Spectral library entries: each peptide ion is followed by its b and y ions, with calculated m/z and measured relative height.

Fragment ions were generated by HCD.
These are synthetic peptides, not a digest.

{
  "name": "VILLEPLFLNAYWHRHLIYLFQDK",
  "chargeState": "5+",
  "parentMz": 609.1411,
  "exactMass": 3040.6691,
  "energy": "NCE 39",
  "mz": [147.113, 213.160, 262.140, 326.244, 390.198, 439.328, 537.267, 568.370, 630.665, 650.351, 665.423, 666.875, 668.680, 735.404, 755.397, 813.414, 828.444, 909.976, 926.498, 927.519, 945.494, 1002.516, 1039.582, 1059.058, 1132.592, 1176.641],
  "I": [33, 100, 48, 84, 20, 23, 54, 30, 5, 27, 11, 7, 6, 24, 4, 41, 20, 8, 20, 10, 13, 22, 5, 13, 7, 6],
  "assignment": ["y1", "b2", "y2", "b3", "y3", "b4", "y4", "b5", "y14^3", "y5", "b6", "y10^2", "y15^3", "y11^2", "y17^3", "y6", "y12^2", "y13^2", "y7", "b22^3", "y14^2", "y15^2", "y8", "y16^2", "y17^2", "y9"]
}

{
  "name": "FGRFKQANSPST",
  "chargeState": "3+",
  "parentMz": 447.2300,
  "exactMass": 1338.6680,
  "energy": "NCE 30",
  "mz": [120.066, 205.097, 207.098, 304.150, 318.684, 361.198, 382.714, 418.232, 475.254, 508.267, 518.770, 567.296, 568.296, 596.807, 610.812, 636.362, 764.420, 835.457, 949.500, 1036.532],
  "I": [100, 4, 5, 5, 7, 10, 21, 11, 16, 8, 75, 25, 5, 6, 17, 20, 6, 6, 6, 7],
  "assignment": ["y1", "b2", "y2", "y3", "b5^2", "b3", "b6^2", "b7^2", "b8^2", "b4", "b9^2", "b10^2", "y10^2", "y11^2", "b11^2", "b5", "b6", "b7", "b8", "b9"]
}

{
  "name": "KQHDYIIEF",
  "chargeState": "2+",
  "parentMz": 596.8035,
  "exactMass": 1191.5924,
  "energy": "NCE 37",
  "mz": [166.086, 255.127, 257.161, 295.129, 336.659, 393.201, 394.220, 449.743, 509.247, 672.310, 785.394, 898.478, 1027.521],
  "I": [89, 8, 6, 6, 21, 25, 9, 5, 34, 67, 100, 21, 4],
  "assignment": ["y1", "b4^2", "b2", "y2", "b5^2", "b6^2", "b3", "b7^2", "b4", "b5", "b6", "b7", "b8"]
}

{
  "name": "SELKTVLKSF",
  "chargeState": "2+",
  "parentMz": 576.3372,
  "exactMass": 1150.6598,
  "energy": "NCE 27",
  "mz": [166.086, 217.082, 253.118, 330.166, 381.213, 411.758, 450.282, 458.261, 468.300, 493.798, 494.297, 532.821, 559.309, 593.366, 658.377, 694.413, 771.461, 822.508, 899.556, 935.592, 986.588],
  "I": [31, 70, 100, 19, 38, 11, 15, 9, 72, 84, 51, 7, 16, 12, 31, 48, 66, 29, 34, 19, 2],
  "assignment": ["y1", "b2", "y2", "b3", "y3", "y7^2", "b8^2", "b4", "y8^2", "b9^2", "y4", "y9^2", "b5", "y5", "b6", "y6", "b7", "y7", "b8", "y8", "b9"]
}